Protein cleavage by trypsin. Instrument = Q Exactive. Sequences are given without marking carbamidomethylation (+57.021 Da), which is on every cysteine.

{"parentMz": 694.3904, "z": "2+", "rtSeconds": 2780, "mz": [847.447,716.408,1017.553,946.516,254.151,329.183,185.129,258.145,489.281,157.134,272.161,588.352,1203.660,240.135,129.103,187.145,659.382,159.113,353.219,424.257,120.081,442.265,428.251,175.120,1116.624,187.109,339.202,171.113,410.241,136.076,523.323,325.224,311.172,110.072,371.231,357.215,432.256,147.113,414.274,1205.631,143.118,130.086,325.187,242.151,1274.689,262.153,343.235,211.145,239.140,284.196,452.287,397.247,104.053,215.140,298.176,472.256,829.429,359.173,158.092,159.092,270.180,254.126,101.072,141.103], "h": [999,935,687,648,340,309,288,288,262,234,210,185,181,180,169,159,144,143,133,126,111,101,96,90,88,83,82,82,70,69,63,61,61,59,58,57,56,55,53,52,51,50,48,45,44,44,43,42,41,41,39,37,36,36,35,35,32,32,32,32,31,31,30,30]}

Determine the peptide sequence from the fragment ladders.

From precursor m/z 694.3904 and charge 2+, the neutral mass comes to 1386.766 Da.

From the C-terminus, the y series, with water plus one proton (19.018) as its origin:
y1 175.120: +156.102 = R
y2 262.153: +87.033 = S
y4 432.256: +170.103 = maybe A + V, or G + L/I; order not shown
y5 489.281: +57.025 = G
y6 588.352: +99.071 = V
y7 659.382: +71.030 = A
y8 716.408: +57.026 = G
y9 847.447: +131.039 = M
y10 946.516: +99.069 = V
y11 1017.553: +71.037 = A
y12 1116.624: +99.071 = V
y13 1203.660: +87.036 = S
y14 1274.689: +71.029 = A
From the last y ion up to MH+: 113.08 = L/I

b ions, from the N-terminus, starting at a proton (1.007):
b2 185.129: +184.122 = maybe A + L/I; order not shown
b3 272.161: +87.032 = S
b4 371.231: +99.070 = V
b5 442.265: +71.034 = A

Putting the steps together: LASVAVMGAVG(170.103 Da)SR. This is not a full sequence. Any L could be I.

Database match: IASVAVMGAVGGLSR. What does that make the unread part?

170.103 Da is GL, whose residues add up to 170.106.
Its calculated mass is 1386.765 Da, and the precursor gives 1386.766.

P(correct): 99%
Matched peaks: y1 175.120 | y2 262.153 | y4 432.256 | y5 489.281 | y6 588.352 | y7 659.382 | y8 716.408 | y9 847.447 | y10 946.516 | y11 1017.553 | y12 1116.624 | y13 1203.660 | y14 1274.689 | b2 185.129 | b3 272.161 | b4 371.231 | b5 442.265 | y1-NH3 158.092 | y5-NH3 472.256 | y9-H2O 829.429 | b3-H2O 254.151 | b4-H2O 353.219 | b5-H2O 424.257 | b6-H2O 523.323 | a2 157.134 | a4 343.235 | a5 414.274 | internal VA-CO 143.118 | internal SV-CO 159.113 | internal VA 171.113 | internal SV 187.109 | internal ASV-H2O 240.135 | internal ASV 258.145 | internal VAV 270.180 | internal ASVA 329.183 | internal SVAV 357.215 | imm M 104.053